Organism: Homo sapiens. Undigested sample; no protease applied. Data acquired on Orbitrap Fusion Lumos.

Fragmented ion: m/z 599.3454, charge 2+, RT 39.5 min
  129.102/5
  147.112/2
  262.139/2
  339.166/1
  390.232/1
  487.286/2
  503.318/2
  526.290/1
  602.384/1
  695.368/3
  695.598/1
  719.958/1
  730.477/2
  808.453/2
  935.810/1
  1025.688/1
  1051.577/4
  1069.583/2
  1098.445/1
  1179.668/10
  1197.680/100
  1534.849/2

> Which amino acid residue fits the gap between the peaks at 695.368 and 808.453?
The two peaks differ by 113.085; this matches leucine or isoleucine (L/I), residue mass 113.084.

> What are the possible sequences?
{"[Gln->pyro-Glu]-QLNEKVLKDK": "99%"}

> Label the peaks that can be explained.
y1-H2O 129.10, y1 147.11, y2 262.14, b3 339.17, y3 390.23, y8(2+) 487.29, y4 503.32, b9(2+) 526.29, y5 602.38, b6 695.37, y6 730.48, b7 808.45, b9 1051.58, parent 1197.68

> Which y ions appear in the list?
y1, y2, y3, y4, y5, y6 and y8.